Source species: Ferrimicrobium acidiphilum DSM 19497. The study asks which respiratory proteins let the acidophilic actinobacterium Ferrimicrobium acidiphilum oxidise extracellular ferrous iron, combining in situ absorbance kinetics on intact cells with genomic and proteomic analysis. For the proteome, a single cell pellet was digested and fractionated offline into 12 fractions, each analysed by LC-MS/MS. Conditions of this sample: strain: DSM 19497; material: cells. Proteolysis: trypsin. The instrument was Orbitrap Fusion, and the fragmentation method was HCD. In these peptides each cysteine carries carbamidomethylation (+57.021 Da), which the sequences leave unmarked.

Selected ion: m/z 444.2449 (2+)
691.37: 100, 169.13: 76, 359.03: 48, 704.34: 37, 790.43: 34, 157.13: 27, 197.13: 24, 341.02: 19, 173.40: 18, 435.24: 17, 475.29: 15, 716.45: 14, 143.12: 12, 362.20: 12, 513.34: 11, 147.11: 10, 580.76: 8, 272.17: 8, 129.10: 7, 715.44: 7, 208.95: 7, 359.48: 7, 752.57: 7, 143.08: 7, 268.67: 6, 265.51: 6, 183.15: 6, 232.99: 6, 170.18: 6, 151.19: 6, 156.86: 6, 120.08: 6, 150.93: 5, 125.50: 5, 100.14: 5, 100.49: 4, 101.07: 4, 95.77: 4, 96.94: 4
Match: PVTDLSQK
Match confidence: high
Mods: none
Chemical formula: C38H66N10O14
Calculated mass: 886.4760 Da
Precursor error: -0.8 ppm
Matched intensity: 49%
Cleavages seen: 5 of 7
Organism: Ferrimicrobium acidiphilum
Observed mass: 886.475 Da
Specificity: one end was not made by the enzyme
Fragment annotation: imm Q = 101.07 | y(1)-H2O = 129.10 | y(1) = 147.11 | a(2) = 169.13 | b(2) = 197.13 | y(3) = 362.20 | prec-H2O 2+ = 435.24 | y(4) = 475.29 | y(6) = 691.37 | y(7) = 790.43